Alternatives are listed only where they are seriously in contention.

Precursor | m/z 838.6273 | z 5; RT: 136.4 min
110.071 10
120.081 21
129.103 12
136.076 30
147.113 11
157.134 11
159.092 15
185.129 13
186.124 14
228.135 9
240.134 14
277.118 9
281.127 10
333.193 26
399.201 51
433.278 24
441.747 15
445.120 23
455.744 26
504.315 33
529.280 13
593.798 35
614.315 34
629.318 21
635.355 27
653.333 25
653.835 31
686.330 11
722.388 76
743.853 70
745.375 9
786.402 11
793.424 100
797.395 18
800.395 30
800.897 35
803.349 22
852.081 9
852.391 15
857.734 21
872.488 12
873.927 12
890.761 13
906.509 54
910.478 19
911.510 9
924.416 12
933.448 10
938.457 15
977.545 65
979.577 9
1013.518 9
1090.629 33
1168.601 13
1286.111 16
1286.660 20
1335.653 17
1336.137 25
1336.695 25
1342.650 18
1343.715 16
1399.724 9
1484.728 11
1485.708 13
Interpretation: YGVKPHDIFEANDLFENTNHTQVQSTLLALASMAK[Carbamidomethyl]TK
Confidence: fair
Measured neutral mass: 4188.100 Da
Peaks accounted for: 110.071: immonium H, 120.081: immonium F, 129.103: y1-H2O, 136.076: immonium Y, 147.113: y1, 157.134: internal LA-CO, 185.129: internal LA, 228.135: internal QV, 277.118: internal FE, 399.201: b7^2, 433.278: y3, 455.744: b8^2, 504.315: y4, 529.280: b9^2, 593.798: b10^2, 629.318: b11^2, 635.355: y5, 722.388: y6, 743.853: b13^2, 793.424: y7, 797.395: b7, 800.395: b14^2, 800.897: b14^2 M+1, 857.734: b22^3, 873.927: b15^2, 890.761: b23^3, 906.509: y8, 910.478: b8, 933.448: b24^3, 938.457: b16^2, 977.545: y9, 1090.629: y10, 1286.111: b22^2, 1286.660: y23-H2O^2

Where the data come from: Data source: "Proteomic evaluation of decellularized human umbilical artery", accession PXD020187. The biological material was derived from Homo sapiens. The sample: material: umbilical artery; treatment: decellularized (CHAPS then SDS detergent). Proteins were proteolysed with trypsin. Tandem mass spectra were obtained on LTQ by means of HCD fragmentation.